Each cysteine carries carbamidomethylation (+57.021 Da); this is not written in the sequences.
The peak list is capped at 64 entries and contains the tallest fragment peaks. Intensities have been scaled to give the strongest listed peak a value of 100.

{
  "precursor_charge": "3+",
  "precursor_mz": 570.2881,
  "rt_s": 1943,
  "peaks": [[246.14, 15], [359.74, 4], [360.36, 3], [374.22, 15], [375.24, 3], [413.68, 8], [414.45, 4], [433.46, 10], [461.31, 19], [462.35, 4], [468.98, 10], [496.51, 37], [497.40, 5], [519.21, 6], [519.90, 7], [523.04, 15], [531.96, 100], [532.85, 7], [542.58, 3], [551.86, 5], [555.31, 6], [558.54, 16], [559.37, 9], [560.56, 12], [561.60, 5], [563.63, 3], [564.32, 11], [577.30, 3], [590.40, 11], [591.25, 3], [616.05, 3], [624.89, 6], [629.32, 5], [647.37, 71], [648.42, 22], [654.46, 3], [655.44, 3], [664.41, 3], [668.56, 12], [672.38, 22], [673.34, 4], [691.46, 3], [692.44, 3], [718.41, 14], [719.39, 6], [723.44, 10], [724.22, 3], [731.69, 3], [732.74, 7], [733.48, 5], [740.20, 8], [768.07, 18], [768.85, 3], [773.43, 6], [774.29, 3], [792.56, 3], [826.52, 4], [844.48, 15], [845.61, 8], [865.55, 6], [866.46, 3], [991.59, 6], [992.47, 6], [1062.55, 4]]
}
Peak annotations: 246.14 y2, 359.74 y7²⁺, 374.22 y3, 375.24 y3 isotope, 413.68 b8-H2O²⁺, 433.46 y8²⁺, 461.31 y4, 462.35 y4 isotope, 468.98 y9²⁺, 496.51 b9²⁺, 519.21 y10²⁺, 523.04 b10-H2O²⁺, 531.96 b10²⁺, 560.56 b11²⁺, 564.32 precursor-H2O³⁺, 590.40 y5, 591.25 y5 isotope, 624.89 b12²⁺, 629.32 y6-H2O, 647.37 y6, 648.42 y6 isotope, 654.46 b6-H2O, 655.44 b6-NH3, 668.56 b13²⁺, 672.38 b6, 673.34 b6 isotope, 718.41 y7, 719.39 y7 isotope, 723.44 b14-H2O²⁺, 768.07 b15²⁺, 773.43 b7, 774.29 b7 isotope, 826.52 b8-H2O, 844.48 b8, 845.61 b8 isotope, 865.55 y8, 866.46 y8 isotope, 991.59 b9, 1062.55 b10
Rank 1: TETNLLTAFAGESQAR
Est. probability: 99%
Also possible: none
Modifications: none
Monoisotopic mass: 1707.8428 Da
Share of listed intensity explained: 81%
Bond coverage: 10 of 15
Species: Eubacterium limosum
Neutral mass: 1707.842 Da

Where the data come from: Taxon: Eubacterium limosum. Conditions of this sample: strain: ATCC 8486; genome: CP019962.1; material: cells; treatment: gamma-butyrobetaine as growth substrate; dose: 50 mM; medium: defined anaerobic low salt medium. Enzymatic digestion was performed using trypsin. The spectra were recorded on Orbitrap Fusion. Expect fragment mass errors of up to 0.5 m/z.